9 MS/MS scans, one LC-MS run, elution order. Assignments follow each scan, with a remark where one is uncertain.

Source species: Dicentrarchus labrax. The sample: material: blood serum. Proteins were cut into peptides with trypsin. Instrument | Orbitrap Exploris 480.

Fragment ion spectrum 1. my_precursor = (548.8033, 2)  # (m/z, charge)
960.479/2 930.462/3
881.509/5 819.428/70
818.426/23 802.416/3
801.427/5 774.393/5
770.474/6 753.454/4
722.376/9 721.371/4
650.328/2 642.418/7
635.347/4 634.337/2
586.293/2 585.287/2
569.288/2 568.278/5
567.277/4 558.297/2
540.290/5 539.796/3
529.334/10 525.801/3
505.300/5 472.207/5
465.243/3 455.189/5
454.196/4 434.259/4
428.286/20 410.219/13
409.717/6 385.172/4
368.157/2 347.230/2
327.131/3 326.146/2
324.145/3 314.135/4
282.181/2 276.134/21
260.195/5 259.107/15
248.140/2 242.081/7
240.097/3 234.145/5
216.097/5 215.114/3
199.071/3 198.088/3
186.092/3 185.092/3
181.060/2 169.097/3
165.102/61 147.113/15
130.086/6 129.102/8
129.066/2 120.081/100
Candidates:
- NTQ[-17.0265]QLTPAIK - 50%
- NTQQ[-17.0265]LTPAIK - 20%
Localization is not certain.
What each peak is, taking the likeliest candidate:
960.479/2(unknown) 930.462/3(unknown)
881.509/5(y8) 819.428/70(unknown)
818.426/23(unknown) 802.416/3(unknown)
801.427/5(unknown) 774.393/5(unknown)
770.474/6(y7) 753.454/4(y7-NH3)
722.376/9(unknown) 721.371/4(unknown)
650.328/2(unknown) 642.418/7(y6)
635.347/4(unknown) 634.337/2(unknown)
586.293/2(unknown) 585.287/2(unknown)
569.288/2(unknown) 568.278/5(b5)
567.277/4(unknown) 558.297/2(unknown)
540.290/5(p-NH3^2) 539.796/3(p-H2O^2)
529.334/10(y5) 525.801/3(unknown)
505.300/5(unknown) 472.207/5(unknown)
465.243/3(unknown) 455.189/5(b4)
454.196/4(unknown) 434.259/4(unknown)
428.286/20(y4) 410.219/13(unknown)
409.717/6(unknown) 385.172/4(unknown)
368.157/2(unknown) 347.230/2(unknown)
327.131/3(b3) 326.146/2(unknown)
324.145/3(unknown) 314.135/4(unknown)
282.181/2(unknown) 276.134/21(unknown)
260.195/5(y2) 259.107/15(unknown)
248.140/2(unknown) 242.081/7(unknown)
240.097/3(unknown) 234.145/5(unknown)
216.097/5(b2) 215.114/3(unknown)
199.071/3(b2-NH3) 198.088/3(b2-H2O)
186.092/3(unknown) 185.092/3(unknown)
181.060/2(unknown) 169.097/3(unknown)
165.102/61(unknown) 147.113/15(y1)
130.086/6(y1-NH3) 129.102/8(y1-H2O)
129.066/2(unknown) 120.081/100(unknown)

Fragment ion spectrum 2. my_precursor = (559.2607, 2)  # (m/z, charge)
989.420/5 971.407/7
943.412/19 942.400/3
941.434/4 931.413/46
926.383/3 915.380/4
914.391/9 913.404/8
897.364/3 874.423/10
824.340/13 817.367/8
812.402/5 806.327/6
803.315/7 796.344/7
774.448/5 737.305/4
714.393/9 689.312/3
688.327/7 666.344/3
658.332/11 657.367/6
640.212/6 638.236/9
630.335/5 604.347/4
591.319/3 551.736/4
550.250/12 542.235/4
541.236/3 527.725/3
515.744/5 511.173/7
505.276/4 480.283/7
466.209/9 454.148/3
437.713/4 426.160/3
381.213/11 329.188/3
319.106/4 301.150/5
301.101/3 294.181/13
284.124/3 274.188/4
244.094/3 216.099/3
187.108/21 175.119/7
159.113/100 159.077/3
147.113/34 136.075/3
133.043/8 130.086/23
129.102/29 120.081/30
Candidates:
- SVNEGEVSFK, carrying a sodium ion in place of a proton (+21.982 Da) at an undetermined site - 90%
What each peak is:
989.420/5(unknown) 971.407/7(b9)
943.412/19(a9) 942.400/3(unknown)
941.434/4(unknown) 931.413/46(y8)
926.383/3(unknown) 915.380/4(unknown)
914.391/9(y8-NH3) 913.404/8(y8-H2O)
897.364/3(unknown) 874.423/10(unknown)
824.340/13(b8) 817.367/8(y7)
812.402/5(unknown) 806.327/6(b8-H2O)
803.315/7(unknown) 796.344/7(a8)
774.448/5(unknown) 737.305/4(b7)
714.393/9(unknown) 689.312/3(unknown)
688.327/7(unknown) 666.344/3(y6)
658.332/11(unknown) 657.367/6(unknown)
640.212/6(unknown) 638.236/9(b6)
630.335/5(unknown) 604.347/4(unknown)
591.319/3(y5-H2O) 551.736/4(unknown)
550.250/12(p-H2O^2) 542.235/4(unknown)
541.236/3(unknown) 527.725/3(unknown)
515.744/5(y9^2) 511.173/7(unknown)
505.276/4(unknown) 480.283/7(y4)
466.209/9(y8^2) 454.148/3(unknown)
437.713/4(unknown) 426.160/3(unknown)
381.213/11(y3) 329.188/3(unknown)
319.106/4(unknown) 301.150/5(b3)
301.101/3(unknown) 294.181/13(y2)
284.124/3(b3-NH3) 274.188/4(unknown)
244.094/3(unknown) 216.099/3(unknown)
187.108/21(b2) 175.119/7(unknown)
159.113/100(a2) 159.077/3(unknown)
147.113/34(y1) 136.075/3(unknown)
133.043/8(unknown) 130.086/23(y1-NH3)
129.102/29(y1-H2O) 120.081/30(immonium F)

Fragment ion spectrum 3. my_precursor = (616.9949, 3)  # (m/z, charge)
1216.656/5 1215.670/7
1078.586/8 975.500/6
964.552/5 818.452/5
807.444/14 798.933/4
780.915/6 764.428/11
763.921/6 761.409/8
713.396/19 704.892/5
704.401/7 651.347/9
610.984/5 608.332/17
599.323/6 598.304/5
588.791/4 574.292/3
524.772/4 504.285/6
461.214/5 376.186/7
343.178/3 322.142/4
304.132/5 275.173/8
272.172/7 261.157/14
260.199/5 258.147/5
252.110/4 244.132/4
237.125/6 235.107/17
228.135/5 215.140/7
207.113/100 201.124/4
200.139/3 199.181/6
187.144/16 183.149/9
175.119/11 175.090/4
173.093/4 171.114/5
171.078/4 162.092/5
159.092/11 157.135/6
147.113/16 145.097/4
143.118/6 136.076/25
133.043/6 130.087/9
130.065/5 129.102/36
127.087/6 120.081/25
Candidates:
- SFSTPIHNSLIFKDNK with an M+1 precursor - 99%
What each peak is:
1216.656/5(unknown) 1215.670/7(y10)
1078.586/8(y9) 975.500/6(unknown)
964.552/5(y8) 818.452/5(unknown)
807.444/14(y14^2) 798.933/4(y14-NH3^2)
780.915/6(unknown) 764.428/11(y6)
763.921/6(y13^2) 761.409/8(unknown)
713.396/19(y12^2) 704.892/5(y12-NH3^2)
704.401/7(y12-H2O^2) 651.347/9(y5)
610.984/5(p-NH3^3) 608.332/17(y10^2)
599.323/6(b11^2) 598.304/5(unknown)
588.791/4(unknown) 574.292/3(unknown)
524.772/4(unknown) 504.285/6(y4)
461.214/5(unknown) 376.186/7(y3)
343.178/3(unknown) 322.142/4(b3)
304.132/5(b3-H2O) 275.173/8(unknown)
272.172/7(unknown) 261.157/14(y2)
260.199/5(unknown) 258.147/5(unknown)
252.110/4(int HN) 244.132/4(y2-NH3)
237.125/6(unknown) 235.107/17(b2)
228.135/5(unknown) 215.140/7(unknown)
207.113/100(a2) 201.124/4(int SL)
200.139/3(unknown) 199.181/6(unknown)
187.144/16(unknown) 183.149/9(unknown)
175.119/11(unknown) 175.090/4(unknown)
173.093/4(unknown) 171.114/5(unknown)
171.078/4(unknown) 162.092/5(unknown)
159.092/11(unknown) 157.135/6(unknown)
147.113/16(y1) 145.097/4(unknown)
143.118/6(unknown) 136.076/25(unknown)
133.043/6(unknown) 130.087/9(y1-NH3)
130.065/5(unknown) 129.102/36(y1-H2O)
127.087/6(unknown) 120.081/25(immonium F)

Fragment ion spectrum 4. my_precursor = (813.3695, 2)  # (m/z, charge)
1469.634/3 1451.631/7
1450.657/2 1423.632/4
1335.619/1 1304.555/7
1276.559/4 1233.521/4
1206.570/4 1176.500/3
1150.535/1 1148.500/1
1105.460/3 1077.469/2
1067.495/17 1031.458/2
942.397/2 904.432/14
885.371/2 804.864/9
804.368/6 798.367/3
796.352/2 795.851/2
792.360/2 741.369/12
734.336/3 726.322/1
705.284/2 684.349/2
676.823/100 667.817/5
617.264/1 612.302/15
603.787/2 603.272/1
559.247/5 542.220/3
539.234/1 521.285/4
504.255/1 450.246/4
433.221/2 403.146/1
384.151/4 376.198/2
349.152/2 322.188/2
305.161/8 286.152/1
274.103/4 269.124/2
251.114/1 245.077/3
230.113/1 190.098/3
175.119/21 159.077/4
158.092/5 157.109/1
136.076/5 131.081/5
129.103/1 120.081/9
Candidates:
- SADERYYGYAGAFR - 99%
What each peak is:
1469.634/3(unknown) 1451.631/7(b13)
1450.657/2(unknown) 1423.632/4(a13)
1335.619/1(y11-NH3) 1304.555/7(b12)
1276.559/4(a12) 1233.521/4(b11)
1206.570/4(y10-NH3) 1176.500/3(b10)
1150.535/1(unknown) 1148.500/1(a10)
1105.460/3(b9) 1077.469/2(a9)
1067.495/17(y9) 1031.458/2(unknown)
942.397/2(b8) 904.432/14(y8)
885.371/2(b7) 804.864/9(p-NH3^2)
804.368/6(p-H2O^2) 798.367/3(unknown)
796.352/2(unknown) 795.851/2(unknown)
792.360/2(unknown) 741.369/12(y7)
734.336/3(y12^2) 726.322/1(b13^2)
705.284/2(b6-NH3) 684.349/2(y6)
676.823/100(y11^2) 667.817/5(y11-H2O^2)
617.264/1(b11^2) 612.302/15(y10^2)
603.787/2(y10-NH3^2) 603.272/1(unknown)
559.247/5(b5) 542.220/3(b5-NH3)
539.234/1(unknown) 521.285/4(y5)
504.255/1(y5-NH3) 450.246/4(y4)
433.221/2(y4-NH3) 403.146/1(b4)
384.151/4(unknown) 376.198/2(y3-NH3)
349.152/2(int GYAG) 322.188/2(y2)
305.161/8(y2-NH3) 286.152/1(int ER)
274.103/4(b3) 269.124/2(unknown)
251.114/1(unknown) 245.077/3(int DE)
230.113/1(unknown) 190.098/3(unknown)
175.119/21(y1) 159.077/4(b2)
158.092/5(y1-NH3) 157.109/1(y1-H2O)
136.076/5(immonium Y) 131.081/5(a2)
129.103/1(unknown) 120.081/9(immonium F)

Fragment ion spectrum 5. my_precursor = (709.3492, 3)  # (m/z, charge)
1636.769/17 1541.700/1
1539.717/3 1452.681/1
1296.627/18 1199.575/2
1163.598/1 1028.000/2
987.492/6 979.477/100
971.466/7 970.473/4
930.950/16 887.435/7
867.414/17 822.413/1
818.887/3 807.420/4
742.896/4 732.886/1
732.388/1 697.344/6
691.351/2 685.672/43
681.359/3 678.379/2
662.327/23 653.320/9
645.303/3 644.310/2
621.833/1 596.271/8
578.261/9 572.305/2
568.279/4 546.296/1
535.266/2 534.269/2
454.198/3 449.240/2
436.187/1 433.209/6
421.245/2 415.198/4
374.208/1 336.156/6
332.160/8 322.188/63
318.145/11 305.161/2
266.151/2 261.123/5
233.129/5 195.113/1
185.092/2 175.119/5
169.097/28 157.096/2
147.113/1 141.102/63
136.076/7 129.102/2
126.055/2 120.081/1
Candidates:
- APPSC[+57.0215]EELVRPLDQPDFR - 99%
What each peak is:
1636.769/17(unknown) 1541.700/1(unknown)
1539.717/3(unknown) 1452.681/1(unknown)
1296.627/18(unknown) 1199.575/2(unknown)
1163.598/1(unknown) 1028.000/2(y17^2)
987.492/6(y8) 979.477/100(y16^2)
971.466/7(unknown) 970.473/4(y8-NH3)
930.950/16(y15^2) 887.435/7(y14^2)
867.414/17(unknown) 822.413/1(unknown)
818.887/3(unknown) 807.420/4(y13^2)
742.896/4(y12^2) 732.886/1(unknown)
732.388/1(unknown) 697.344/6(unknown)
691.351/2(unknown) 685.672/43(y17^3)
681.359/3(unknown) 678.379/2(y11^2)
662.327/23(y5) 653.320/9(y16^3)
645.303/3(y5-NH3) 644.310/2(y5-H2O)
621.833/1(y10^2) 596.271/8(unknown)
578.261/9(unknown) 572.305/2(y9^2)
568.279/4(unknown) 546.296/1(unknown)
535.266/2(unknown) 534.269/2(y4)
454.198/3(unknown) 449.240/2(unknown)
436.187/1(unknown) 433.209/6(unknown)
421.245/2(unknown) 415.198/4(unknown)
374.208/1(unknown) 336.156/6(unknown)
332.160/8(unknown) 322.188/63(y2)
318.145/11(unknown) 305.161/2(y2-NH3)
266.151/2(b3) 261.123/5(unknown)
233.129/5(unknown) 195.113/1(int PP)
185.092/2(int PS) 175.119/5(y1)
169.097/28(b2) 157.096/2(int PS-CO)
147.113/1(unknown) 141.102/63(a2)
136.076/7(unknown) 129.102/2(unknown)
126.055/2(unknown) 120.081/1(immonium F)

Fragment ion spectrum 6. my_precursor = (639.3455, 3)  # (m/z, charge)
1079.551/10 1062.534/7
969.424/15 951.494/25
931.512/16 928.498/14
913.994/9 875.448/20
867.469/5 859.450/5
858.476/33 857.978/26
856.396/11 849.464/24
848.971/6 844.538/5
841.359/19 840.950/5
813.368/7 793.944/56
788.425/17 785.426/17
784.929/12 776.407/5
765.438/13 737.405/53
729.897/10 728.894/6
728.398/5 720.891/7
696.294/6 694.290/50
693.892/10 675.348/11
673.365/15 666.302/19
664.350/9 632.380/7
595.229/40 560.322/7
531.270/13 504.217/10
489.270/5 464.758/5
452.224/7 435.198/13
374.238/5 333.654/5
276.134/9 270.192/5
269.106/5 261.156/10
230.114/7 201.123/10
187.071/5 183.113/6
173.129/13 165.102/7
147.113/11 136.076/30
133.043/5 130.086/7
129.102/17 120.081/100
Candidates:
- IRPQVGNYLSDAIDNIK - 90%
What each peak is:
1079.551/10(unknown) 1062.534/7(unknown)
969.424/15(unknown) 951.494/25(unknown)
931.512/16(unknown) 928.498/14(b8)
913.994/9(unknown) 875.448/20(y8)
867.469/5(unknown) 859.450/5(unknown)
858.476/33(unknown) 857.978/26(unknown)
856.396/11(unknown) 849.464/24(unknown)
848.971/6(unknown) 844.538/5(unknown)
841.359/19(unknown) 840.950/5(unknown)
813.368/7(unknown) 793.944/56(unknown)
788.425/17(y7) 785.426/17(unknown)
784.929/12(unknown) 776.407/5(unknown)
765.438/13(b7) 737.405/53(unknown)
729.897/10(unknown) 728.894/6(unknown)
728.398/5(unknown) 720.891/7(unknown)
696.294/6(unknown) 694.290/50(unknown)
693.892/10(unknown) 675.348/11(unknown)
673.365/15(unknown) 666.302/19(unknown)
664.350/9(unknown) 632.380/7(unknown)
595.229/40(unknown) 560.322/7(unknown)
531.270/13(unknown) 504.217/10(unknown)
489.270/5(y4) 464.758/5(b8^2)
452.224/7(unknown) 435.198/13(unknown)
374.238/5(y3) 333.654/5(unknown)
276.134/9(unknown) 270.192/5(b2)
269.106/5(unknown) 261.156/10(unknown)
230.114/7(unknown) 201.123/10(unknown)
187.071/5(unknown) 183.113/6(unknown)
173.129/13(unknown) 165.102/7(unknown)
147.113/11(y1) 136.076/30(immonium Y)
133.043/5(unknown) 130.086/7(y1-NH3)
129.102/17(y1-H2O) 120.081/100(unknown)

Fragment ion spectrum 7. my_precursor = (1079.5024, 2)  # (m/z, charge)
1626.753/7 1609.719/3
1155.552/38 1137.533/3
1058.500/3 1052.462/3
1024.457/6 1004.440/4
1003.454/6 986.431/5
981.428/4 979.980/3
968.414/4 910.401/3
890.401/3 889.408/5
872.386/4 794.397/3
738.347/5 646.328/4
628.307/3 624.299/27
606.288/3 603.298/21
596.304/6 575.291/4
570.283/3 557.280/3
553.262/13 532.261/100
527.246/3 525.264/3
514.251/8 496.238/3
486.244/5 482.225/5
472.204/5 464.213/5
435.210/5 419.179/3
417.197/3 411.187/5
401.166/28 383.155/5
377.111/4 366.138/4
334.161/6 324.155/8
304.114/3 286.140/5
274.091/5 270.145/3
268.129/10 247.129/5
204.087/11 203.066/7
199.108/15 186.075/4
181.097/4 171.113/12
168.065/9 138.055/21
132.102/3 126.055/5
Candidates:
- GIMTTAANENPPESAAAPTSDL - 99%
What each peak is:
1626.753/7(b17) 1609.719/3(b17-NH3)
1155.552/38(y12) 1137.533/3(y12-H2O)
1058.500/3(y11) 1052.462/3(unknown)
1024.457/6(unknown) 1004.440/4(unknown)
1003.454/6(b10) 986.431/5(b10-NH3)
981.428/4(unknown) 979.980/3(unknown)
968.414/4(unknown) 910.401/3(unknown)
890.401/3(unknown) 889.408/5(b9)
872.386/4(b9-NH3) 794.397/3(unknown)
738.347/5(unknown) 646.328/4(b7)
628.307/3(b7-H2O) 624.299/27(unknown)
606.288/3(unknown) 603.298/21(y6)
596.304/6(unknown) 575.291/4(b6)
570.283/3(unknown) 557.280/3(b6-H2O)
553.262/13(int PPESAA) 532.261/100(y5)
527.246/3(int PESAAA) 525.264/3(unknown)
514.251/8(y5-H2O) 496.238/3(unknown)
486.244/5(unknown) 482.225/5(int PPESA)
472.204/5(unknown) 464.213/5(unknown)
435.210/5(y4) 419.179/3(unknown)
417.197/3(y4-H2O) 411.187/5(int PPES)
401.166/28(int PTSD) 383.155/5(unknown)
377.111/4(unknown) 366.138/4(unknown)
334.161/6(y3) 324.155/8(int PPE)
304.114/3(int TSD) 286.140/5(int PTS)
274.091/5(unknown) 270.145/3(int APT)
268.129/10(int PTS-H2O) 247.129/5(y2)
204.087/11(unknown) 203.066/7(int SD)
199.108/15(int PT) 186.075/4(unknown)
181.097/4(int PT-H2O) 171.113/12(b2)
168.065/9(unknown) 138.055/21(unknown)
132.102/3(y1) 126.055/5(unknown)

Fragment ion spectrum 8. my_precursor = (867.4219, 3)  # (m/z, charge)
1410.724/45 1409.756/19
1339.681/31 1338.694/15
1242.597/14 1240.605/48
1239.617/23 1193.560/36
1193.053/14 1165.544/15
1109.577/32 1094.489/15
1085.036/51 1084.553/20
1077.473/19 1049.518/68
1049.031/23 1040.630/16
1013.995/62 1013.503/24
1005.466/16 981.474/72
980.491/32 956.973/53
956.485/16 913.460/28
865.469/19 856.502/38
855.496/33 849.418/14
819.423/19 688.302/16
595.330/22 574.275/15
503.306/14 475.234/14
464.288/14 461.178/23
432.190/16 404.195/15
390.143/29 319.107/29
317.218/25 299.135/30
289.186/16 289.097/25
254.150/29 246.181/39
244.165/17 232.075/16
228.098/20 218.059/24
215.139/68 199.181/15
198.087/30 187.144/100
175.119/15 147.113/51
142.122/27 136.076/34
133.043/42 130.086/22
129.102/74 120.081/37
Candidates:
- ITGC[+57.0215]AANSGMNIAVMKNGVNM[+15.9949]FGVK - 75%
What each peak is:
1410.724/45(y13) 1409.756/19(unknown)
1339.681/31(y12) 1338.694/15(unknown)
1242.597/14(unknown) 1240.605/48(y11)
1239.617/23(unknown) 1193.560/36(y23^2)
1193.053/14(unknown) 1165.544/15(unknown)
1109.577/32(y10) 1094.489/15(unknown)
1085.036/51(y21^2) 1084.553/20(unknown)
1077.473/19(unknown) 1049.518/68(y20^2)
1049.031/23(unknown) 1040.630/16(unknown)
1013.995/62(y19^2) 1013.503/24(unknown)
1005.466/16(unknown) 981.474/72(y9)
980.491/32(unknown) 956.973/53(y18^2)
956.485/16(unknown) 913.460/28(y17^2)
865.469/19(unknown) 856.502/38(unknown)
855.496/33(unknown) 849.418/14(unknown)
819.423/19(y15^2) 688.302/16(b7)
595.330/22(unknown) 574.275/15(unknown)
503.306/14(unknown) 475.234/14(unknown)
464.288/14(unknown) 461.178/23(unknown)
432.190/16(b4) 404.195/15(a4)
390.143/29(int TGC[+57.0215]A) 319.107/29(int TGC[+57.0215])
317.218/25(unknown) 299.135/30(unknown)
289.186/16(unknown) 289.097/25(int GC[+57.0215]A)
254.150/29(b3-H2O) 246.181/39(y2)
244.165/17(a3) 232.075/16(int C[+57.0215]A)
228.098/20(unknown) 218.059/24(int GC[+57.0215])
215.139/68(b2) 199.181/15(unknown)
198.087/30(unknown) 187.144/100(a2)
175.119/15(unknown) 147.113/51(y1)
142.122/27(unknown) 136.076/34(unknown)
133.043/42(immonium C(cam)) 130.086/22(y1-NH3)
129.102/74(y1-H2O) 120.081/37(immonium F)

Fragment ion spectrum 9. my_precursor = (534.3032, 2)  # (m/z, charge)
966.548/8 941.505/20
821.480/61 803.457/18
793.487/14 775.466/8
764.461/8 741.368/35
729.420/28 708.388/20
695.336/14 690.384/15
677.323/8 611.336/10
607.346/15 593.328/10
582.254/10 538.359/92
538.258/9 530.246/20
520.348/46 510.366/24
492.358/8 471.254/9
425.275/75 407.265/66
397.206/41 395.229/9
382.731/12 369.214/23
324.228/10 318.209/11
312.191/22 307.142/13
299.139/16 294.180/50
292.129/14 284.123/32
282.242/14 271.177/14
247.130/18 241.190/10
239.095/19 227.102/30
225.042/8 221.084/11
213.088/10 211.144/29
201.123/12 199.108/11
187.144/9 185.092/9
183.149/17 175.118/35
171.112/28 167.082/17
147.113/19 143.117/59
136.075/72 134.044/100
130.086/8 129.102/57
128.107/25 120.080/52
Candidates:
- LPITLPEGID - 99%
What each peak is:
966.548/8(unknown) 941.505/20(unknown)
821.480/61(b8) 803.457/18(b8-H2O)
793.487/14(a8) 775.466/8(unknown)
764.461/8(b7) 741.368/35(unknown)
729.420/28(unknown) 708.388/20(unknown)
695.336/14(unknown) 690.384/15(unknown)
677.323/8(unknown) 611.336/10(unknown)
607.346/15(unknown) 593.328/10(unknown)
582.254/10(unknown) 538.359/92(b5)
538.258/9(unknown) 530.246/20(y5)
520.348/46(b5-H2O) 510.366/24(a5)
492.358/8(unknown) 471.254/9(unknown)
425.275/75(b4) 407.265/66(b4-H2O)
397.206/41(int LPEG) 395.229/9(unknown)
382.731/12(unknown) 369.214/23(unknown)
324.228/10(b3) 318.209/11(unknown)
312.191/22(int PIT) 307.142/13(unknown)
299.139/16(unknown) 294.180/50(int PIT-H2O)
292.129/14(unknown) 284.123/32(int PEG)
282.242/14(unknown) 271.177/14(unknown)
247.130/18(y2) 241.190/10(unknown)
239.095/19(unknown) 227.102/30(unknown)
225.042/8(unknown) 221.084/11(unknown)
213.088/10(unknown) 211.144/29(b2)
201.123/12(unknown) 199.108/11(unknown)
187.144/9(unknown) 185.092/9(unknown)
183.149/17(a2) 175.118/35(unknown)
171.112/28(unknown) 167.082/17(unknown)
147.113/19(unknown) 143.117/59(unknown)
136.075/72(unknown) 134.044/100(y1)
130.086/8(unknown) 129.102/57(unknown)
128.107/25(unknown) 120.080/52(unknown)